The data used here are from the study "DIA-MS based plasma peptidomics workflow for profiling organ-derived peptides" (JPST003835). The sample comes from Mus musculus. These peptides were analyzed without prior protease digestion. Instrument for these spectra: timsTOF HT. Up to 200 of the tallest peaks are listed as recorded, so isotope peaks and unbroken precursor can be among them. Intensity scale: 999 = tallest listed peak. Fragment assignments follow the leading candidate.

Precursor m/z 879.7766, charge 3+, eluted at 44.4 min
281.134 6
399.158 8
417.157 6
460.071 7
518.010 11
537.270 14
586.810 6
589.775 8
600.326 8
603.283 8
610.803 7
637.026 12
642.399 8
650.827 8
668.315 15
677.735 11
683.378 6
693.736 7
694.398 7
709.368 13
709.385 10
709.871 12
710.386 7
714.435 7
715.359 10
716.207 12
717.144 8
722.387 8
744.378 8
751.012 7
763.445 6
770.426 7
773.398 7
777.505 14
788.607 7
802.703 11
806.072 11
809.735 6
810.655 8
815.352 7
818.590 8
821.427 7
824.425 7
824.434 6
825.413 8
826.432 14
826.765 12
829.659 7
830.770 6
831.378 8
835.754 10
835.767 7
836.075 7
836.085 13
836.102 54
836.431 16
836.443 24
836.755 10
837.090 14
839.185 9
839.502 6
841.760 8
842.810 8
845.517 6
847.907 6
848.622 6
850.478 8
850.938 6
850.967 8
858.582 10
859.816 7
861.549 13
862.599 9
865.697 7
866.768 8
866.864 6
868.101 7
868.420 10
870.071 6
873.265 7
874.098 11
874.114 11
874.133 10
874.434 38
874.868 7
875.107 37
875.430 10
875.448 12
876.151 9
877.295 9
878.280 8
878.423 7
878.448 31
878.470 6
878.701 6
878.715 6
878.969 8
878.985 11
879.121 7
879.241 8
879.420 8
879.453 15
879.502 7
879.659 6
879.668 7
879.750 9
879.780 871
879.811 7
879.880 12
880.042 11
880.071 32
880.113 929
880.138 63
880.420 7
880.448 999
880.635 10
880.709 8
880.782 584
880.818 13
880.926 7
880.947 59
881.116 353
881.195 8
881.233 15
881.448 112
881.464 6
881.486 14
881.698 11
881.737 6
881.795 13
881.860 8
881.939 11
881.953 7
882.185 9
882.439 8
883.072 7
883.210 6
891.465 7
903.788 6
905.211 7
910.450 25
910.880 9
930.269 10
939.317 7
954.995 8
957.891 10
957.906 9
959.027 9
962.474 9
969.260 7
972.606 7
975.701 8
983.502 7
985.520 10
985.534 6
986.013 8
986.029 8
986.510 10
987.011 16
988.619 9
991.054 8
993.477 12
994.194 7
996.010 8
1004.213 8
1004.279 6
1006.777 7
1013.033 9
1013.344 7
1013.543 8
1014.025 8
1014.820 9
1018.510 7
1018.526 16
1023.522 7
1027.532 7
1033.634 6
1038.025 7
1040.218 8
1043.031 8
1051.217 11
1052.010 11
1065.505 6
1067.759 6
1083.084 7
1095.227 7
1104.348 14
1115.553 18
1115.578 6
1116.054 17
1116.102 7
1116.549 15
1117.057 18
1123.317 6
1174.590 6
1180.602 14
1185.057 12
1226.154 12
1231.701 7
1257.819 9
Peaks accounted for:
537.270	y4
668.315	y5
993.477	y8
610.803	y11++
1018.526	y18++
417.157	b4
715.359	b7
709.368	b13++
773.398	b15++
985.520	b19++
1115.553	b21++
399.158	b4-H2O
650.827	b12-H2O++
874.098	precursor-NH3+++
879.780	precursor+++
709.871	b13++ isotope
986.013	b19++ isotope
986.029	b19++ isotope
986.510	b19++ 2nd isotope
987.011	b19++ 3rd isotope
1116.054	b21++ isotope
1116.549	b21++ 2nd isotope
1117.057	b21++ 3rd isotope
ID: [Acetyl]-ASESGKLWGGRFVGAVDPIMEKFN, probability 90%
Modifications: acetylation on the N-terminus; Precursor mass error: +0.9 ppm; Bonds covered: 9 of 23; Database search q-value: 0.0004; Source protein: Argininosuccinate lyase (Asl, Q91YI0); Residues: 2-25; Protein's organism: Mus musculus; Observed mass: 2636.308 Da; Residues whose order the peaks leave open: A1-S4, G5-K6, W8-V13, G14-A15, D17-I19, K22-N24